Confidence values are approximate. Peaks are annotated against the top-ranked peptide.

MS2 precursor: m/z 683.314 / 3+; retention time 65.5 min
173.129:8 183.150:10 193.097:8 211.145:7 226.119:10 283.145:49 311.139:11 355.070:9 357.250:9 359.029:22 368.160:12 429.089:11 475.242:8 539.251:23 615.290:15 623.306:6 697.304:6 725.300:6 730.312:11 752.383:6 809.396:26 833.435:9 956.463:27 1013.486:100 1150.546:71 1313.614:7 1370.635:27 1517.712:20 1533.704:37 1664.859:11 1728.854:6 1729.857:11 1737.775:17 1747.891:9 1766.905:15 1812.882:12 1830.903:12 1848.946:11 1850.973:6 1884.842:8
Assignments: y4 = 539.251, y6 = 752.383, y7 = 809.396, y8 = 956.463, y9 = 1013.486, y10 = 1150.546, y11 = 1313.614, y12 = 1370.635, y13 = 1517.712, y15 = 1737.775, y16 = 1884.842, b2 = 311.139, b3 = 368.160, a2 = 283.145
Peptide: YFGYFGYHGFGGRPPYY - 90%
Molecular formula: C104H122N22O23
Calculated mass: 2046.9053 Da
Intensity explained: 59%
Cleavages seen: 12 of 16
Protein's organism: Homo sapiens
Precursor neutral mass: 2046.920 Da
Stretches of unproven order: G12-R13, P14-Y17

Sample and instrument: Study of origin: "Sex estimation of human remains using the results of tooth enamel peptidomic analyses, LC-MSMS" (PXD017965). The analysed material came from Homo sapiens. Conditions of this sample: material: tooth enamel (archaeological remains). A protease was not used on the sample before the peptides were measured. Run on Q Exactive.